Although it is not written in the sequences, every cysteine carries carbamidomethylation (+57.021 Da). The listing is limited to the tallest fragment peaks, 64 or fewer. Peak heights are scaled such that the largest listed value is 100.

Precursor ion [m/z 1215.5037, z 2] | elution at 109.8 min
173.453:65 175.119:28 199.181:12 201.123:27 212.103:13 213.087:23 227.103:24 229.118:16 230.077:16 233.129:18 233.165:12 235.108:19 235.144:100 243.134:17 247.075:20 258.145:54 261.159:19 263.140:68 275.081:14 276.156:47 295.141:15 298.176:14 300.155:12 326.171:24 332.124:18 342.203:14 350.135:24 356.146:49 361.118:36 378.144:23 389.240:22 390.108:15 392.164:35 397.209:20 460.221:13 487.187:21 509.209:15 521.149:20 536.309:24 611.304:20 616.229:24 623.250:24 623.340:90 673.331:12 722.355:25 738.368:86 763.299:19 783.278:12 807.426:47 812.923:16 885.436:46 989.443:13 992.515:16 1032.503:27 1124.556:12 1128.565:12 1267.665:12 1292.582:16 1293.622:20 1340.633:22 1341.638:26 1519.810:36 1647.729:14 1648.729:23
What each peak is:
276.156 → y2 +EK
389.240 → y3 +I
536.309 → y4 +F
623.340 → y5 +S
738.368 → y6 +N[Deamidated]
885.436 → y7 +F
1032.503 → y8 +F
1292.582 → y10 +ME
1647.729 → y13 +PEE
263.140 → b2 +YV
509.209 → b4 +MD
623.250 → b5 +N
783.278 → b6 +C
258.145 → y2-18
235.144 → a2
332.124 → int(FN[Deamidated]S-18)
350.135 → int(FN[Deamidated]S)
356.146 → int(PEE)
361.118 → int(MDN)
390.108 → int(DNC)
487.187 → int(PEEM)
521.149 → int(MDNC)
616.229 → int(PEEME)
763.299 → int(PEEMEF)
1648.729 → y13 M+1
Rank 1: YVMDNCPEEMEFFN[Deamidated]SFIEK
Confidence: almost certain, 99%
Elemental formula: C108H152N22O36S3 | Mass error: +1.1 ppm | Cleavages seen: 12 of 18 | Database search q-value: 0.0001 | Protein: Asparagine--tRNA ligase (asnS, Q8RH70) | Location: 271-289 | Species: Fusobacterium nucleatum | Order not fixed by the main ion series: Y1-V2, M3-D4, P7-E9, M10-E11, E18-K19

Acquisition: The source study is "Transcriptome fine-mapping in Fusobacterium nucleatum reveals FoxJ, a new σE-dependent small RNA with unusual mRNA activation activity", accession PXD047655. Sample origin: Fusobacterium nucleatum subsp. nucleatum ATCC 23726. Experimental condition: strain: ATCC 23726; material: cells; genome: NZ_CP028109.1. Digested with trypsin. Run on Orbitrap Fusion, fragmented with HCD.